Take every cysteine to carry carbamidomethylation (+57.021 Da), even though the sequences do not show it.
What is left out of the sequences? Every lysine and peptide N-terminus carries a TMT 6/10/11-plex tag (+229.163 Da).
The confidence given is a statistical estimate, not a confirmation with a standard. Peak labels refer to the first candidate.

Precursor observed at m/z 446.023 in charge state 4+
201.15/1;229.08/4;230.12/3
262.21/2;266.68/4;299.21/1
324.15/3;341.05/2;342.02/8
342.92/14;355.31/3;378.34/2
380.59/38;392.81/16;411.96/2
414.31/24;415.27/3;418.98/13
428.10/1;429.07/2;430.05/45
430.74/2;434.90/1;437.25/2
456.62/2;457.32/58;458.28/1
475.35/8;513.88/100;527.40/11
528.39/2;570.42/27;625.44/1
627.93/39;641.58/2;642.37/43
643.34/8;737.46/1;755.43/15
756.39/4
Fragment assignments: 266.68 -> y_2++, 324.15 -> y_3++, 342.92 -> y_6+++, 380.59 -> y_7+++, 392.81 -> y_4++, 414.31 -> b_2, 415.27 -> b_2 isotope, 418.98 -> y_8+++, 457.32 -> y_5++, 513.88 -> y_6++, 527.40 -> b_3, 528.39 -> b_3 isotope, 570.42 -> y_7++, 627.93 -> y_8++, 642.37 -> b_4, 643.34 -> b_4 isotope, 755.43 -> b_5, 756.39 -> b_5 isotope
Peptide: AILDILEHDRK (0.99)
Mods: only the fixed ones
Molecular formula: C74[13C]8H139N19[15N]2O22
Share of listed intensity explained: 82%
Bonds covered: 8 of 10
Precursor neutral mass: 1780.063 Da
Residues whose order the peaks leave open: A1-I2, R10-K11

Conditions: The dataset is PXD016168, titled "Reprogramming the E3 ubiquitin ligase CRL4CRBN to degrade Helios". Sample organism: Homo sapiens. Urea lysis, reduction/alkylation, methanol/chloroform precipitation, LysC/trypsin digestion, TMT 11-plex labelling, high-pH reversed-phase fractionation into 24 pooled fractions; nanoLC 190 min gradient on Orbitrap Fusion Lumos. Sample details: run type: fraction series; strain: Jurkat; material: cells; health: T-cell acute lymphoblastic leukemia cell line; time: 4 hours; tmt channels: vehicle (DMSO) x3, ALV1 1 µM, ALV2 1 µM; fraction: 2. The proteins underwent trypsin digestion. Recorded with CID fragmentation (instrument: Orbitrap Fusion Lumos). Fragments were measured at unit resolution, so match them within 0.5 m/z.